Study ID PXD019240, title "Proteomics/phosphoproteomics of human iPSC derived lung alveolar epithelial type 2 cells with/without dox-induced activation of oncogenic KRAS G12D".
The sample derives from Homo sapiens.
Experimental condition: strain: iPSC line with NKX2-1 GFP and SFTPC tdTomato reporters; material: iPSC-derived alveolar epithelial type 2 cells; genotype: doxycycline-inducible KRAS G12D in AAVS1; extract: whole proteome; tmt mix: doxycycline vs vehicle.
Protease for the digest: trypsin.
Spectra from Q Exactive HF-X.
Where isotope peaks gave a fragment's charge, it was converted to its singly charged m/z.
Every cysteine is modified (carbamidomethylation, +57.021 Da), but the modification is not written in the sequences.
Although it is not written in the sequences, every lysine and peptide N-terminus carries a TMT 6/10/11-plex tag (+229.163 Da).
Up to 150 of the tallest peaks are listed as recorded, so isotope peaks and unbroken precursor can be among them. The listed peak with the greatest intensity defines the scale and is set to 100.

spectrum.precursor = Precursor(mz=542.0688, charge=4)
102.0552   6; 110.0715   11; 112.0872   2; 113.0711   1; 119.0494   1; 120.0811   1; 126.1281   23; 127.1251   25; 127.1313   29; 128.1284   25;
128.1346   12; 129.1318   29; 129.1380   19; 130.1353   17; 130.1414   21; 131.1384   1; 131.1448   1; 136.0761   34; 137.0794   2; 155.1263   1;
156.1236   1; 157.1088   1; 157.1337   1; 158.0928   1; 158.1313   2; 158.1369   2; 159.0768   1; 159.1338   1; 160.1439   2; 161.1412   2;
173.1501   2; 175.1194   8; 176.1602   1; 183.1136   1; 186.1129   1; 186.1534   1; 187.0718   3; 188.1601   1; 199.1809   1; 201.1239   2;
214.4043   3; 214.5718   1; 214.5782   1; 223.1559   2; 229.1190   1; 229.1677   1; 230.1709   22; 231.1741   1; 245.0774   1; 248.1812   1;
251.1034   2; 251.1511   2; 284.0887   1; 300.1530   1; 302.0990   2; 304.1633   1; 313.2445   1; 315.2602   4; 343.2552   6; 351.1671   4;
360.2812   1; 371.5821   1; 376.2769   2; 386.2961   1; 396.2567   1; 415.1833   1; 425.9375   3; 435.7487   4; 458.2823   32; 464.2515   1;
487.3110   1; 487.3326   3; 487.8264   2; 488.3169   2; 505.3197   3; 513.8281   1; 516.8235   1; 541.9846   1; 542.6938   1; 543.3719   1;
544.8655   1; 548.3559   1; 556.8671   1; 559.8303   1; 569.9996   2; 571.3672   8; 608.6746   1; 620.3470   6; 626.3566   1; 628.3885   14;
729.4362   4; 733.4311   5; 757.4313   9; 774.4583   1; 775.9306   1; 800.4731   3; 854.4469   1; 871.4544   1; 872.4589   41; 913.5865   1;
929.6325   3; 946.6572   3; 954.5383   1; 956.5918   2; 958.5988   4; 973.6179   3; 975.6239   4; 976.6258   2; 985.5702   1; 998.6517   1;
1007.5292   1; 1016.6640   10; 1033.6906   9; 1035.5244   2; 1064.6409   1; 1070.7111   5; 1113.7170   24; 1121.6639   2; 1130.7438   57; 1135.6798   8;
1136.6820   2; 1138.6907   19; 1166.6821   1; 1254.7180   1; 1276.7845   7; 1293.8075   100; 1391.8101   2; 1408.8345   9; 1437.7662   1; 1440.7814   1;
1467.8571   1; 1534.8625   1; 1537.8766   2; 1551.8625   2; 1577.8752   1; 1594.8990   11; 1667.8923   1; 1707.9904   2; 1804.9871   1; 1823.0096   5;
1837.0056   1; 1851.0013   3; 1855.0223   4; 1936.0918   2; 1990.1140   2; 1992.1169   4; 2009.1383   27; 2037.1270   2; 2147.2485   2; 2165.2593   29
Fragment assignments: 175.1194: y1 | 946.6572: y4 | 1033.6906: y5 | 1130.7438: y6 | 1293.8075: y7 | 1408.8345: y8 | 1537.8766: y9 | 1594.8990: y10 | 1707.9904: y11 | 569.9996: y11+++ | 1823.0096: y12 | 343.2552: b1 | 458.2823: b2 | 571.3672: b3 | 628.3885: b4 | 757.4313: b5 | 872.4589: b6 | 1035.5244: b7 | 157.1088: y1-H2O | 158.0928: y1-NH3 | 929.6325: y4-NH3 | 1016.6640: y5-NH3 | 1113.7170: y6-NH3 | 556.8671: y6-H2O++ | 1276.7845: y7-NH3 | 1391.8101: y8-NH3 | 1577.8752: y10-NH3 | 1804.9871: y12-H2O | 854.4469: b6-H2O | 315.2602: a1 | 729.4362: a5 | 1007.5292: a7 | 2165.2593: precursor | 159.0768: int(GE-CO) | 187.0718: int(GE) | 201.1239: int(DL-CO) | 229.1190: int(DL) | 245.0774: int(ED) | 284.0887: int(GED-H2O) | 302.0990: int(GED) | 415.1833: int(DLGE) | 102.0552: Imm-E | 112.0872: Imm-R-NH3 | 136.0761: Imm-Y | 230.1709: whole tag | 126.1281: reporter ion | 127.1251: reporter ion | 127.1313: reporter ion | 128.1284: reporter ion | 128.1346: reporter ion | 129.1318: reporter ion | 129.1380: reporter ion | 130.1353: reporter ion | 130.1414: reporter ion | 131.1384: reporter ion | 131.1448: reporter ion | 137.0794: Imm-Y 13C | 231.1741: whole tag 13C
Shortlist:
  LDLGEDYPSGKKR, 99%
Modified residues: only the fixed ones | Calculated mass: 2164.2461 Da | Error: +0.0 ppm | Share of listed intensity explained: 77% | Protein: ATP-dependent RNA helicase DHX15 (DHX15, O43143) | Location: 7-19 | Protein's organism: Homo sapiens | Residues the ladder does not order: G10-K12